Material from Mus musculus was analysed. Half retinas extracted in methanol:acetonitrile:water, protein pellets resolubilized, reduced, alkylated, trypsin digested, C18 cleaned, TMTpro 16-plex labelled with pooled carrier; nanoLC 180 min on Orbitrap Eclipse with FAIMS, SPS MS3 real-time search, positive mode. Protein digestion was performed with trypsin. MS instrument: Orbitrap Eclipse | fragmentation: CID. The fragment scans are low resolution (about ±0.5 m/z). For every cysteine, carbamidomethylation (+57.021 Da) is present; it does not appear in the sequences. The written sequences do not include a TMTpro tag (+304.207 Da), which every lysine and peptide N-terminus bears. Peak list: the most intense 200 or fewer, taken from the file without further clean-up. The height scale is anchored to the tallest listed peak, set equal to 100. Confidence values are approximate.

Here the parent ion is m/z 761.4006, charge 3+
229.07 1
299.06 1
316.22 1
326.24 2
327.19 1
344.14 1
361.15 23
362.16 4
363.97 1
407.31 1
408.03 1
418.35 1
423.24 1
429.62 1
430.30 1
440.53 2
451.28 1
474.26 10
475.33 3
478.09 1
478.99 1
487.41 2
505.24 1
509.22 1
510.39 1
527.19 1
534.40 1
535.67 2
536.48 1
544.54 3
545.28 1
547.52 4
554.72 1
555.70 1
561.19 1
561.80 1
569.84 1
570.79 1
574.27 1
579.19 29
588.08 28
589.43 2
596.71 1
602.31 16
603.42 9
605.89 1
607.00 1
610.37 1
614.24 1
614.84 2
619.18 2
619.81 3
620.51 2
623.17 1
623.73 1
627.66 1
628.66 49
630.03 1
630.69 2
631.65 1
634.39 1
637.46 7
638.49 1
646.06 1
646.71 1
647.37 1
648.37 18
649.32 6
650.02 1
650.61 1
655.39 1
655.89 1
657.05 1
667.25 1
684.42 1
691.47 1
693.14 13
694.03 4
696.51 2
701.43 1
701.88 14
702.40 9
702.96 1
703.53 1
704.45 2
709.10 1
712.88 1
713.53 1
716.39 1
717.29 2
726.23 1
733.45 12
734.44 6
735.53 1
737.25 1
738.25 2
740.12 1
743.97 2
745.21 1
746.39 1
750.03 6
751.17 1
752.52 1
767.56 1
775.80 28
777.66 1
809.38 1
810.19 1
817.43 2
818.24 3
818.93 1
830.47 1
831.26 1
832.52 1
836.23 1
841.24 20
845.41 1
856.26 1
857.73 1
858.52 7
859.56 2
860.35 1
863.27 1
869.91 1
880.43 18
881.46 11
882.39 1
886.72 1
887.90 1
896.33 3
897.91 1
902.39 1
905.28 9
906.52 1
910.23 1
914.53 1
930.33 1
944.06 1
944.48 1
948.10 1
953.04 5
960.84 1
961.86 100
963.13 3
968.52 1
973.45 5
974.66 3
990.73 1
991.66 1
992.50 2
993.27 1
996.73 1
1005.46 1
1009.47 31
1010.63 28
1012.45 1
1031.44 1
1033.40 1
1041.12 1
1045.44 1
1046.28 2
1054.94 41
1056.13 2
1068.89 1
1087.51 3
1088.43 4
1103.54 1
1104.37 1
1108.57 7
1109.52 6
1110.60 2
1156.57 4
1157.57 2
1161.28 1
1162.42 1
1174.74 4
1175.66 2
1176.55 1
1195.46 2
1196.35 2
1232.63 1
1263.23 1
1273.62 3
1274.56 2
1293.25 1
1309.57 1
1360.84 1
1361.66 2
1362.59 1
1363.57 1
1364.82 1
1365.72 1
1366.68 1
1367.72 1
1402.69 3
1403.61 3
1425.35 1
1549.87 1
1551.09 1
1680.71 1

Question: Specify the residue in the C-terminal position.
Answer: R, arginine.

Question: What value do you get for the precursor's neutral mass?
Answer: 2281.180 Da, calculated as (m/z − 1.00728) × 3.

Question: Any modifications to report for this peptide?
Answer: No reportable modification.

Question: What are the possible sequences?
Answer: LETPLDNSVEFMQIWR
Match probability: 99%

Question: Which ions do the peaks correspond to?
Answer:
- y2+, 361.15
- y3+, 474.26
- y4+, 602.31
- y5+, 733.45
- y6+, 880.43
- y7+, 1009.47
- y8+, 1108.57
- y9+, 1195.46
- b3+, 648.37
- b5+, 858.52
- b6+, 973.45
- b7+, 1087.51
- b8+, 1174.74
- b8++, 588.08
- b9+, 1273.62
- b9++, 637.46
- b10+, 1402.69
- b10++, 701.88
- b11++, 775.80
- b12++, 841.24
- b13++, 905.28
- b14++, 961.86
- b15++, 1054.94
- y9-H2O++, 589.43
- b8-H2O+, 1156.57
- b9-H2O++, 628.66
- b10-H2O++, 693.14
- y2+ isotope, 362.16
- y3+ isotope, 475.33
- b3+ isotope, 649.32
- y5+ isotope, 734.44
- b5+ isotope, 859.56
- y6+ isotope, 881.46
- b8+ isotope, 1175.66
- y9+ isotope, 1196.35
- b9+ isotope, 1274.56
- b10+ isotope, 1403.61

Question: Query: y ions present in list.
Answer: y2, y3, y4, y5, y6, y7, y8 and y9.